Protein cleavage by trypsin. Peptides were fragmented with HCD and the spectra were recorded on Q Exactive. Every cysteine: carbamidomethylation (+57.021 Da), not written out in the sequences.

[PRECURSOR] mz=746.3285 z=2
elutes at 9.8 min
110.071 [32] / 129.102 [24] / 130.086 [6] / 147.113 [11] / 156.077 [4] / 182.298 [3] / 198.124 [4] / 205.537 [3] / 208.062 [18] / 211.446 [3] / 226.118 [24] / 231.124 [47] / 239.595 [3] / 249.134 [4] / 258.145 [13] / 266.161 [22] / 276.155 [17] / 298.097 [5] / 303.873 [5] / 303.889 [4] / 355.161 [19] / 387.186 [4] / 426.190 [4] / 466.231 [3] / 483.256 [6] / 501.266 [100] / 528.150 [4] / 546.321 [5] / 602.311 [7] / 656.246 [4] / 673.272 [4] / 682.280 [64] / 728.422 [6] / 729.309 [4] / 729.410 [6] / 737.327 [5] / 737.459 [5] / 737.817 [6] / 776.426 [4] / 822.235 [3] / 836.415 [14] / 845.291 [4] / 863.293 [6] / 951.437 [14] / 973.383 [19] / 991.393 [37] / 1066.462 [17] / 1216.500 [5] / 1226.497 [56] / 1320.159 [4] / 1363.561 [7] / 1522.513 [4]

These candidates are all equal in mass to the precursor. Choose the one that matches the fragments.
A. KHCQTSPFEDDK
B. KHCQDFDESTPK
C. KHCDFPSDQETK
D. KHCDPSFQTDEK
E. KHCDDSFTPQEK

E
b and y ions with a match: 8 for A, 8 for B, 9 for C, 11 for D and 16 for E.

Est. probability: 0.99
Peak annotations: 110.071 is H immonium, 129.102 is y1-H2O, 130.086 is y1-NH3, 147.113 is y1, 198.124 is int(PQ-CO), 226.118 is int(PQ), 249.134 is b2-NH3, 258.145 is y2-H2O, 266.161 is b2, 276.155 is y2, 298.097 is int(HC), 355.161 is int(PQE), 387.186 is y3-NH3, 426.190 is b3, 483.256 is y4-H2O, 501.266 is y4, 528.150 is int(HCDD), 602.311 is y5, 656.246 is b5, 673.272 is b11++, 682.280 is y11++, 737.327 is precursor-H2O++, 737.817 is precursor-NH3++, 836.415 is y7, 951.437 is y8, 973.383 is b8-H2O, 991.393 is b8, 1066.462 is y9, 1216.500 is b10, 1226.497 is y10, 1363.561 is y11